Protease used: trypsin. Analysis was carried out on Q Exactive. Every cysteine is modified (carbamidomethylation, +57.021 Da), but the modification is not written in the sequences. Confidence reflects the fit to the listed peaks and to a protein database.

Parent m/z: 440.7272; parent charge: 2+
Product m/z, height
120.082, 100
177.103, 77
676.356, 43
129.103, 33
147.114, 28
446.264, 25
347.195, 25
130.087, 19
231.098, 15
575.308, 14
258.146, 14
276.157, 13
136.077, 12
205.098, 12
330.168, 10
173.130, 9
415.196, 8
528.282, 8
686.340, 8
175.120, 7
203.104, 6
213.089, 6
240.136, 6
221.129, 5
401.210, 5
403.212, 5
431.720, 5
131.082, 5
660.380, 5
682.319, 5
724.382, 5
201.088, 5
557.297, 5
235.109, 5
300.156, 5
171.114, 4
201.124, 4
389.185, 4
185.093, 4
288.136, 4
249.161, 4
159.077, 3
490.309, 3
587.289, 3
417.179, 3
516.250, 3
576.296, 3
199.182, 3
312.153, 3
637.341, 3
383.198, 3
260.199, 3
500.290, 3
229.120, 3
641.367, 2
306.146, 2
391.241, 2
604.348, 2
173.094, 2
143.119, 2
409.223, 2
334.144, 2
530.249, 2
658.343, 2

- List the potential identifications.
  #1 GFTEVAEK (0.99)

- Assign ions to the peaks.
  147.114  y1
276.157  y2
347.195  y3
446.264  y4
575.308  y5
676.356  y6
205.098  b2
306.146  b3
129.103  y1-H2O
130.087  y1-NH3
258.146  y2-H2O
330.168  y3-NH3
557.297  y5-H2O
658.343  y6-H2O
403.212  y7-H2O(2+)
288.136  b3-H2O
417.179  b4-H2O
516.250  b5-H2O
587.289  b6-H2O
177.103  a2
431.720  p-H2O(2+)
143.119  internal VA-CO
171.114  internal VA
173.094  internal AE-CO
201.088  internal AE
201.124  internal EV-CO
203.104  internal TE-CO
213.089  internal TE-H2O
229.120  internal EV
231.098  internal TE
300.156  internal EVA
120.082  immonium F

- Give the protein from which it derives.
  Alpha-galactosidase (Q9LIN8), residues 125 to 132 (not unique: other genes encoding it, 2).

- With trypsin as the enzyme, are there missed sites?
  Count: 0.

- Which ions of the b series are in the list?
  b2 and b3.